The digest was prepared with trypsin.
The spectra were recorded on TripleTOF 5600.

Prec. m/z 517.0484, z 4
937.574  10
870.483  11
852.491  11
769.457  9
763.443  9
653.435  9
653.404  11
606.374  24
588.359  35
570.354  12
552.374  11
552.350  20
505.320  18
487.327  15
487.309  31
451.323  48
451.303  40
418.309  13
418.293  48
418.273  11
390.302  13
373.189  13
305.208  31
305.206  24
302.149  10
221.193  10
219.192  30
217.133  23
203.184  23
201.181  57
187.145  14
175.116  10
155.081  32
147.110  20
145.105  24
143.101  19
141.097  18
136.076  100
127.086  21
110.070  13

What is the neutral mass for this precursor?
By the relation M = (m/z − 1.00728) × 4, M is 2064.164 Da.

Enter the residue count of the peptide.
Residues: 13.

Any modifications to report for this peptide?
Yes, namely an iTRAQ 8-plex tag on the N-terminus and an iTRAQ 8-plex tag on K13.

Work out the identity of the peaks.
mz,ion
451.323,y1
552.374,y2
653.404,y3
418.293,b1
505.320,b2
606.374,b3
870.483,b5
487.327,b2-H2O
588.359,b3-H2O
852.491,b5-H2O
390.302,a1
302.149,internal-GPF
136.076,imm Y

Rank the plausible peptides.
  [+304.2054]-ISTYTIGPFQTTK[+304.2054] (99%)

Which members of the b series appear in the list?
b1, b2, b3 and b5.

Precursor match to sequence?
Calc. m/z 517.0502, error -3.5 ppm.